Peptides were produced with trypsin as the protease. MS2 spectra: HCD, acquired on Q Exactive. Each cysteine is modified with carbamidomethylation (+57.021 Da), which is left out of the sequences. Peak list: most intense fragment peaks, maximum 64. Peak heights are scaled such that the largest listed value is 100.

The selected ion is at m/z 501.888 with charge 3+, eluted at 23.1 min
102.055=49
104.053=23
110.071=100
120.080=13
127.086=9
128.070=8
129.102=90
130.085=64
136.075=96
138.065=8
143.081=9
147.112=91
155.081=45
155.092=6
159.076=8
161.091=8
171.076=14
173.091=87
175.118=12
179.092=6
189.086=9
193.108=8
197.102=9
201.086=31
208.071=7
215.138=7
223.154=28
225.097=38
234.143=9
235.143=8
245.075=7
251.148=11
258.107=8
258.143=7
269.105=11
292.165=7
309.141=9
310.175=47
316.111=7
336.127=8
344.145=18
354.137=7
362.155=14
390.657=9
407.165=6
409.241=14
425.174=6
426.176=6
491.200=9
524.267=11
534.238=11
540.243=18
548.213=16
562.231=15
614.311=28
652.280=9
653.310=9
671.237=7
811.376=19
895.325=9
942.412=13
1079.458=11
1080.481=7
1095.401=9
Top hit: AESHHMSAEDVYK, probability 99%
Modifications: none
Calculated monoisotopic mass: 1502.6460 Da
Share of listed intensity explained: 77%
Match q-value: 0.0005
Annotation:
102.055=49 imm. E
104.053=23 imm. M
110.071=100 imm. H
120.080=13 ?
127.086=9 ?
128.070=8 ?
129.102=90 y1-H2O
130.085=64 y1-NH3
136.075=96 imm. Y
138.065=8 ?
143.081=9 ?
147.112=91 y1
155.081=45 ?
155.092=6 ?
159.076=8 int(SA)
161.091=8 ?
171.076=14 ?
173.091=87 a2
175.118=12 ?
179.092=6 ?
189.086=9 ?
193.108=8 ?
197.102=9 int(SH-CO)
201.086=31 b2
208.071=7 ?
215.138=7 ?
223.154=28 ?
225.097=38 int(SH)
234.143=9 ?
235.143=8 ?
245.075=7 int(ED)
251.148=11 ?
258.107=8 ?
258.143=7 ?
269.105=11 int(HM)
292.165=7 y2-H2O
309.141=9 ?
310.175=47 y2
316.111=7 int(AED)
336.127=8 int(ESH-H2O)
344.145=18 int(EDV)
354.137=7 int(ESH)
362.155=14 int(SHH)
390.657=9 b7 2+
407.165=6 b4-H2O
409.241=14 y3
425.174=6 b4
426.176=6 b8 2+
491.200=9 int(ESHH)
524.267=11 y4
534.238=11 a5
540.243=18 y9 2+
548.213=16 b10 2+
562.231=15 b5
614.311=28 ?
652.280=9 y11 2+
653.310=9 y5
671.237=7 ?
811.376=19 y7
895.325=9 ?
942.412=13 y8
1079.458=11 y9
1080.481=7 ?
1095.401=9 b10